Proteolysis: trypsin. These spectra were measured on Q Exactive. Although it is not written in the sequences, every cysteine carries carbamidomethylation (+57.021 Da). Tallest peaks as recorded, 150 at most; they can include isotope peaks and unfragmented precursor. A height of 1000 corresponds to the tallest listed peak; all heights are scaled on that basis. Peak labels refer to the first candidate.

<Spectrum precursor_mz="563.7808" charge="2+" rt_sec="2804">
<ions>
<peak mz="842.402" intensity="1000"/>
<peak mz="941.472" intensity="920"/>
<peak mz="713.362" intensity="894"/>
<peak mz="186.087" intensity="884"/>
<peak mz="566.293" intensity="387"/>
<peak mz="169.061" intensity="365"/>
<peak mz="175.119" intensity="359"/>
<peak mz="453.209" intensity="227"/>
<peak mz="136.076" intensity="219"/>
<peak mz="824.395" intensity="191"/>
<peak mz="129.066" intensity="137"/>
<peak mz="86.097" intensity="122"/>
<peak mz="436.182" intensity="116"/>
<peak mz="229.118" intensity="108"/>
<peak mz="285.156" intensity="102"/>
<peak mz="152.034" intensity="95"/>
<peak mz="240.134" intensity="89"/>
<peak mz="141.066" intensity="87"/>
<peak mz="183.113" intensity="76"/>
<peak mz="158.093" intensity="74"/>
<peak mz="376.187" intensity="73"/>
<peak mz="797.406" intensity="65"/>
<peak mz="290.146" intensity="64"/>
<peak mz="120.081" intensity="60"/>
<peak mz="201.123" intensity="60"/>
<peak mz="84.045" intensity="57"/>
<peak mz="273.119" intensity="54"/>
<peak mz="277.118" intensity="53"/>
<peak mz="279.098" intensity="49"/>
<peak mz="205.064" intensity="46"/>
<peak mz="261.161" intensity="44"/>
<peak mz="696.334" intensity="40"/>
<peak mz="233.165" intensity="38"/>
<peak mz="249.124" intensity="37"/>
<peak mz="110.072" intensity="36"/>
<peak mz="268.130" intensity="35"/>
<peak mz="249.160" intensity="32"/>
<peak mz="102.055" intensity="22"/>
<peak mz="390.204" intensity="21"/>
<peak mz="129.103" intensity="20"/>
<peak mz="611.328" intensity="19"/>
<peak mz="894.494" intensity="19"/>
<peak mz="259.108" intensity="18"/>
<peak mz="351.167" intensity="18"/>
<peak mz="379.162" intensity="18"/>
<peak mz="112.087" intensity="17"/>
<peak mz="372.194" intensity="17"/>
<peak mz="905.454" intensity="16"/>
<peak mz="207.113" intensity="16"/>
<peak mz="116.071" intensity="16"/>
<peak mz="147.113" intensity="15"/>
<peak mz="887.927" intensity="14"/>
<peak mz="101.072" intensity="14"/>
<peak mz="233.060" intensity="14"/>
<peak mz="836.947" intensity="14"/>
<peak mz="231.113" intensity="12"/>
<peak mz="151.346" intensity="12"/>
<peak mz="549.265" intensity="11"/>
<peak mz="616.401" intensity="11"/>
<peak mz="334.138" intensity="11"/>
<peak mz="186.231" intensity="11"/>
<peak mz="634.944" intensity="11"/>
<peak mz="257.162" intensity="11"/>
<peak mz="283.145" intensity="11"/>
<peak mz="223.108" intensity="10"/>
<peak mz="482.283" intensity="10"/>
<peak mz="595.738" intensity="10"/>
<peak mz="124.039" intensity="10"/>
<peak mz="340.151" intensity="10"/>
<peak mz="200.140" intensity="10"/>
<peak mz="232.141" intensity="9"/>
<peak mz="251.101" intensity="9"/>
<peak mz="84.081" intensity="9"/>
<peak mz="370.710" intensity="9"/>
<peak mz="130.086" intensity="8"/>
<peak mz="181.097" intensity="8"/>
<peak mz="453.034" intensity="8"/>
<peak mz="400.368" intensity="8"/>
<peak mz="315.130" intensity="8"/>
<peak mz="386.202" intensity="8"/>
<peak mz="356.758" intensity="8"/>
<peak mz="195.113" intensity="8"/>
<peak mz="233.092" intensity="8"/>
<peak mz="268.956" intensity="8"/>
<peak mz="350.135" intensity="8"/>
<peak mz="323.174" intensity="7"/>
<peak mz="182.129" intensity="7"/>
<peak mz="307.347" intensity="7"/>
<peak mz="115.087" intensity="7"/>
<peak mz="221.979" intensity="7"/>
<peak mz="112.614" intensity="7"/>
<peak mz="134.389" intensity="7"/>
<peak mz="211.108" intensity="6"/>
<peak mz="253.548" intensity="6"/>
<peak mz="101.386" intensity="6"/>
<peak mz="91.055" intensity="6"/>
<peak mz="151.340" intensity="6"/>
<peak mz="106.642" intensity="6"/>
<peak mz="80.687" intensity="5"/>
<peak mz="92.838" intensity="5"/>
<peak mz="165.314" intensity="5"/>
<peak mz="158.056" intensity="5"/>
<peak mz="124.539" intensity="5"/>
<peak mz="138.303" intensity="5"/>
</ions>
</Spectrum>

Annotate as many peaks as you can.
- y1 +R, 175.12
- y2 +D, 290.15
- y3 +Y, 453.21
- y4 +L, 566.29
- y5 +F, 713.36
- y6 +E, 842.40
- y7 +V, 941.47
- b2 +GQ, 186.09
- b3 +V, 285.16
- y2-NH3, 273.12
- y3-NH3, 436.18
- y4-NH3, 549.27
- y5-NH3, 696.33
- y6-H2O, 824.40
- b2-NH3, 169.06
- b3-NH3, 268.13
- a2, 158.09
- a3, 257.16
- internal-VE-CO, 201.12
- internal-VE-H2O, 211.11
- internal-VE, 229.12
- internal-FL-CO, 233.17
- internal-EF-CO, 249.12
- internal-YD-CO, 251.10
- internal-EF-H2O, 259.11
- internal-FL, 261.16
- internal-EF, 277.12
- internal-YD, 279.10
- internal-EFL-H2O, 372.19
- internal-VEF, 376.19
- internal-EFL, 390.20
- imm E-H2O, 84.05
- imm L/I, 86.10
- imm Q, 101.07
- imm E, 102.06
- imm R-NH3, 112.09
- imm F, 120.08
- imm Y, 136.08

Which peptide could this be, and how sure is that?
* GQVEFLYDR, probability 0.99

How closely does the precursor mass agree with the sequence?
Since the calculated m/z is 563.7800, the error works out to +1.4 ppm.